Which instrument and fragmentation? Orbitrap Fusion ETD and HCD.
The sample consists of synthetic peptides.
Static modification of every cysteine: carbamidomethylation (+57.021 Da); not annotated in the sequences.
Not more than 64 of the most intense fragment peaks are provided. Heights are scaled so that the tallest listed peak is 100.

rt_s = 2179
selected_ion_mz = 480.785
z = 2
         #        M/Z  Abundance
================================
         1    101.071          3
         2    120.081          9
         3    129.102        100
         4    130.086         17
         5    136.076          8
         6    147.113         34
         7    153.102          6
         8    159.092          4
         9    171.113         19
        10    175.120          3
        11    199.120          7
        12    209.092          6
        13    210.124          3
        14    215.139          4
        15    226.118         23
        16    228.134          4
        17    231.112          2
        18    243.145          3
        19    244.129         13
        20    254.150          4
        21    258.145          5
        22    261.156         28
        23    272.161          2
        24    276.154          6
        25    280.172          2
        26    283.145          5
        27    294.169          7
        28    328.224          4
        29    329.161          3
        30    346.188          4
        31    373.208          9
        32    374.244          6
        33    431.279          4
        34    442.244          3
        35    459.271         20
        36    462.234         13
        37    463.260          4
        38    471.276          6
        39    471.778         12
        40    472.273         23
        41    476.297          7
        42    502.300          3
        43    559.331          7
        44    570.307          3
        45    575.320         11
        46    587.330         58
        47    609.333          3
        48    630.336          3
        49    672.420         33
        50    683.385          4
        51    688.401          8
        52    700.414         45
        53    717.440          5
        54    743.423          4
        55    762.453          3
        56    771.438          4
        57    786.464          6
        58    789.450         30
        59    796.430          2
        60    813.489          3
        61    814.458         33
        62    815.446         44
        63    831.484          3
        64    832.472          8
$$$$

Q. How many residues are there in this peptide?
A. Residues: 7.

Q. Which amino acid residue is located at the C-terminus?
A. Residue: lysine (K).

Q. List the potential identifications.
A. (ac)-RFLQLNK (0.90)

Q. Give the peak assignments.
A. 129.102 -> y1-H2O; 587.330 -> b4; 700.414 -> b5; 147.113 -> y1; 672.420 -> a5; 814.458 -> b6; 261.156 -> y2; 472.273 -> precursor-NH3++; 459.271 -> b3; 130.086 -> y1-NH3; 244.129 -> y2-NH3; 471.778 -> precursor-H2O++; 120.081 -> imm F; 199.120 -> b1; 294.169 -> b4++; 786.464 -> a6; 374.244 -> y3; 228.134 -> internal-LN; 683.385 -> b5-NH3; 346.188 -> b2; 431.279 -> a3; 329.161 -> b2-NH3; 502.300 -> y4; 442.244 -> b3-NH3; 762.453 -> y6; 243.145 -> y2-H2O; 101.071 -> imm Q; 570.307 -> b4-NH3

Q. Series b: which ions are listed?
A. b1, b2, b3, b4, b5 and b6.

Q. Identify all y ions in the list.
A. y1, y2, y3, y4 and y6.